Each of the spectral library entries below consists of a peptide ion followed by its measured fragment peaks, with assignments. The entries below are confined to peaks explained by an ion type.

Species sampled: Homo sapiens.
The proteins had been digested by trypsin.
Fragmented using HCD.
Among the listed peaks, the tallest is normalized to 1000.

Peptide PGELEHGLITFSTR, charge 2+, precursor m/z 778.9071
- 120.080 1000 = imm F
- 143.117 105 = internal GL-CO
- 155.081 173 = b2+
- 158.093 91 = y1-NH3+
- 171.112 218 = internal GL
- 175.118 558 = y1+
- 187.144 219 = internal IT-CO
- 197.128 127 = internal IT-H2O
- 199.180 224 = internal LI-CO
- 215.139 286 = internal IT
- 227.174 223 = internal LI
- 243.134 146 = internal EL
- 284.124 607 = b3+
- 397.204 187 = b4+
- 516.287 274 = y9++
- 526.248 167 = b5+
- 611.309 210 = y5+
- 663.320 493 = b6+
- 707.379 394 = y6-NH3+
- 724.394 201 = y6+
- 730.377 342 = y13++
- 769.898 221 = precursor-H2O++
- 837.479 198 = y7+
- 894.505 873 = y8+
- 1031.564 683 = y9+
- 1160.613 264 = y10+
Posterior probability: 0.99

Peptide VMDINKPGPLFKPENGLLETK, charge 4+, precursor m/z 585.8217
- 120.080 250 = imm F
- 129.101 686 = y1-H2O+
- 130.085 97 = y1-NH3+
- 147.112 309 = y1+
- 203.120 752 = a2+
- 231.115 124 = b2+
- 248.160 290 = y2+
- 343.161 116 = internal DIN
- 500.770 212 = y9++
- 512.286 174 = internal PGPLF
- 640.379 212 = internal PGPLFK
- 665.713 80 = y18+++
- 704.057 313 = y19+++
- 704.390 479 = y19+++ 13C
- 747.740 134 = y20+++
- 748.070 209 = y20+++ 13C
- 820.455 823 = y15++
- 820.956 1000 = y15++ 13C
- 884.506 123 = y16++
- 941.521 97 = y17++
- 942.021 151 = y17++ 13C
- 982.530 115 = b18++
- 1000.531 568 = y9+
Posterior probability: 0.99